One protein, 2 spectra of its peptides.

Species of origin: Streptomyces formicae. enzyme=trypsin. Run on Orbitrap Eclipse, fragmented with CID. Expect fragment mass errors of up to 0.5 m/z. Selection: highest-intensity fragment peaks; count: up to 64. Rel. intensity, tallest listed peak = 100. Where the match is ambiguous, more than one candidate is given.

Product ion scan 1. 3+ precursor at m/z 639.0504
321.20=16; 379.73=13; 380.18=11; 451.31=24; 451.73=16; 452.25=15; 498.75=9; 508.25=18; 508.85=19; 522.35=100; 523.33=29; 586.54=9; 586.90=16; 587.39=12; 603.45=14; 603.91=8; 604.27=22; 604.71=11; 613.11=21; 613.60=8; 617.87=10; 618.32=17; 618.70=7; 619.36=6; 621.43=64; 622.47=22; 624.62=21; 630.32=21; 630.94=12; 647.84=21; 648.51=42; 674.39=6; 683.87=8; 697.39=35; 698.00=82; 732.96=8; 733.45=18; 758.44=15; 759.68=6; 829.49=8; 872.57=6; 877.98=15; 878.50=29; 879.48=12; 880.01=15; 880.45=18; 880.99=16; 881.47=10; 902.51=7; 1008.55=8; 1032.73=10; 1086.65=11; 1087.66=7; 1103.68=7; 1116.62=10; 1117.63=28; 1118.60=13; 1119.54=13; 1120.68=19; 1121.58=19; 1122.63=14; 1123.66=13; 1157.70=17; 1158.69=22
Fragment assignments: 451.31: y1 | 451.73: b6(2+) | 508.25: b7(2+) | 522.35: y2 | 523.33: y2 isotope | 603.45: b3 or y3-H2O | 621.43: y3 | 622.47: y3 isotope | 647.84: b10(2+) | 674.39: b4 | 697.39: b11(2+) | 758.44: y4 | 829.49: y5 | 902.51: b6 | 1086.65: b8 | 1087.66: b8 isotope | 1157.70: b9
Candidate: [TMTpro]-QAVANNLAAHVAK[TMTpro]
ID confidence: 99%

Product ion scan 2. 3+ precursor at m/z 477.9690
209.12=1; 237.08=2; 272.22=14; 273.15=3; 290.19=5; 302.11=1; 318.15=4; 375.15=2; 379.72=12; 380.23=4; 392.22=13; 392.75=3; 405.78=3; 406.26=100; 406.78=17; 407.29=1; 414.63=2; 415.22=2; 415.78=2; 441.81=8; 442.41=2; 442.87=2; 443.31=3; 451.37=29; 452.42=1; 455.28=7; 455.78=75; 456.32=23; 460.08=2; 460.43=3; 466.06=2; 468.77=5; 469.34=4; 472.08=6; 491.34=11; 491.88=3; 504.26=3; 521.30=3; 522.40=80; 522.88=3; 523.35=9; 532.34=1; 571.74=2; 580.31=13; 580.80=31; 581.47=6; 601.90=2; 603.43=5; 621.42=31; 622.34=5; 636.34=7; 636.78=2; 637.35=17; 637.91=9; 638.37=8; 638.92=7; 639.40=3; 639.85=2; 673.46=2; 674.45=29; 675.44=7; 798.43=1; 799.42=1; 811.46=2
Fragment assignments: 379.72: y4(2+) | 406.26: b5(2+) | 415.22: y5(2+) | 451.37: y1 | 452.42: y1 isotope | 455.78: b6(2+) | 491.34: b7(2+) | 522.40: y2 | 621.42: y3 | 622.34: y3 isotope | 674.45: b4 | 675.44: b4 isotope | 811.46: b5
Candidate: [TMTpro]-NLAAHVAK[TMTpro]
ID confidence: 99%

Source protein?
Elongation factor Ts (tsf, A0A291QGI1).

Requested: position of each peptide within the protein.
QAVANNLAAHVAK (92-104), NLAAHVAK (97-104).

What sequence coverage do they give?
That is 13 of 278 residues, so 5%.